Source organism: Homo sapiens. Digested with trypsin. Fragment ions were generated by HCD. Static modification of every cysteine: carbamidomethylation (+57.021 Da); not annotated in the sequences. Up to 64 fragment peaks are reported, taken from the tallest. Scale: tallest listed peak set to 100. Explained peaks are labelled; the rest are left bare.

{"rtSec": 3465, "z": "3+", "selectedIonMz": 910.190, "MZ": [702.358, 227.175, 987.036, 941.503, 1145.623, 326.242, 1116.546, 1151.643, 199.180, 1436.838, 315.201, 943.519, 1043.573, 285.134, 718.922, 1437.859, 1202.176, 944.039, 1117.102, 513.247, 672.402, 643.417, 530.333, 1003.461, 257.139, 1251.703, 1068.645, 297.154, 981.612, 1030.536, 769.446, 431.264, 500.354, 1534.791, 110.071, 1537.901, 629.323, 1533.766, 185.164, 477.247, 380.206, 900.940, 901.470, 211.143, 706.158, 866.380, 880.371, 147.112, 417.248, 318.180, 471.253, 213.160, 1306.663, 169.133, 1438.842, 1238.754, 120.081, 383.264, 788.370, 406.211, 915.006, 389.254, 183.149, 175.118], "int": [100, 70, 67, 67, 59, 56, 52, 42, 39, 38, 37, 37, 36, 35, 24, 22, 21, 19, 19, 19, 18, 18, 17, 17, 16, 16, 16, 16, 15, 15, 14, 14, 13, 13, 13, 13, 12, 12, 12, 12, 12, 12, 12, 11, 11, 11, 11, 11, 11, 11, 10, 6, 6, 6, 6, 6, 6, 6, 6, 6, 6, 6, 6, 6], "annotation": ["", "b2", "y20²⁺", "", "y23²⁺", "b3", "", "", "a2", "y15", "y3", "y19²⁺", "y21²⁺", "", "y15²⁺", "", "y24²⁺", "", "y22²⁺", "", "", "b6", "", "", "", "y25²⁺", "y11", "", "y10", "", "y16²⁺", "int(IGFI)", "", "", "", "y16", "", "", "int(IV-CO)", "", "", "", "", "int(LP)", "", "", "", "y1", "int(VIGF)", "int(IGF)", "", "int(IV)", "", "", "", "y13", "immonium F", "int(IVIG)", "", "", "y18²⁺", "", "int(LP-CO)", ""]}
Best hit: LIVIGFISGYQTPTGLSPVKAGTLPAK
Confidence: very strong, 99%
Other contenders: none
Modified residues: none
Elemental formula: C128H210N30O35
Matched intensity: 52%
Bonds covered: 15 of 26
Species: Homo sapiens
Observed mass: 2727.548 Da